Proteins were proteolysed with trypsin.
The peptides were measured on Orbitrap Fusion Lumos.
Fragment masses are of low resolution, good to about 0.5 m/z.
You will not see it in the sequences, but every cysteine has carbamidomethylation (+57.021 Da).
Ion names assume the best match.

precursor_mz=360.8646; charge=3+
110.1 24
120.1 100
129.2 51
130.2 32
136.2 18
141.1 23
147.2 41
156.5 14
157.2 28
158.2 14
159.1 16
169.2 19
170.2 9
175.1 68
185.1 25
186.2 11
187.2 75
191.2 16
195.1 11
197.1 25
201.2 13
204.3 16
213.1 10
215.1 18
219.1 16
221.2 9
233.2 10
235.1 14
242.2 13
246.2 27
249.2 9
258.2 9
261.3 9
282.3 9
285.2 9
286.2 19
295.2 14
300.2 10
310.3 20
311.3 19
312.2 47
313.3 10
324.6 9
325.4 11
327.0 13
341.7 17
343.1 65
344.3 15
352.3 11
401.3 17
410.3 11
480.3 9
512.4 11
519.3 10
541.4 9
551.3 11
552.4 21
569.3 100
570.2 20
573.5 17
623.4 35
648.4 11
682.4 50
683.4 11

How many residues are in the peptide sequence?
Residue count: 10.

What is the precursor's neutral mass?
The m/z less the proton mass (1.00728), all multiplied by 3, is 1079.572 Da.

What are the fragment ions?
175.1: y1 +R | 312.2: y2 +H | 682.4: y6 | 341.7: y6++ | 185.1: b2 +IA | 300.2: b3 +D | 295.2: y2-NH3 | 285.2: y5++ or b6++ | 512.4: b5 or y4 | 551.3: b6-H2O or y5-H2O | 569.3: y5 or b6 | 110.1: H immonium | 683.4: y6 isotope

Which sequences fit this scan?
- IADVLGAEHR | 99%